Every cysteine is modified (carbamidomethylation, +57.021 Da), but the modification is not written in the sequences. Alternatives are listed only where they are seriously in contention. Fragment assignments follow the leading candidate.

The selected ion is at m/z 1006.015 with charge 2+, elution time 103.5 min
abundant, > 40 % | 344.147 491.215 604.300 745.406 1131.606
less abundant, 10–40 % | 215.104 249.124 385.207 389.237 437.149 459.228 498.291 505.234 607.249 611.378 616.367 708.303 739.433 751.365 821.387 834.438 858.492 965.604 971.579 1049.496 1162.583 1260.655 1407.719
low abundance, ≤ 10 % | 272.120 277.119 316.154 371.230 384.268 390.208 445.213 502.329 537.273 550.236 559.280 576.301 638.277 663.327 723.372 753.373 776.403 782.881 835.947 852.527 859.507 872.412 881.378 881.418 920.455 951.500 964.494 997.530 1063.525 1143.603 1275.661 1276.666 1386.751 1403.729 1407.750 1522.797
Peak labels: 389.237 y3, 502.329 y4, 616.367 y5, 745.406 y6, 858.492 y7, 971.579 y8, 1131.606 y9, 1260.655 y10, 1407.719 y11, 834.438 y13(2+), 215.104 b2, 344.147 b3, 491.215 b4, 604.300 b5, 751.365 b6, 371.230 y3-18, 316.154 a3, 576.301 a5, 723.372 a6, 249.124 int. EF-28, 277.119 int. EF, 437.149 int. FEC, 537.273 int. EFIF, 550.236 int. IFEC
Peptide: DVEFIFECIIENIELK
Estimated probability: 0.99
Close rivals: none in contention
Modified residues: only the fixed ones; Elemental formula: C92H143N19O29S; Share of listed intensity explained: 60%; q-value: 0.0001; Residues whose order the peaks leave open: D1-V2, E14-K16

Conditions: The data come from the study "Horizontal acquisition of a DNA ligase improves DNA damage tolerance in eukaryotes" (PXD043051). The biological material was derived from Adineta vaga. The sample: material: whole animal soluble protein extract. Protease used: trypsin. Recorded on timsTOF Pro.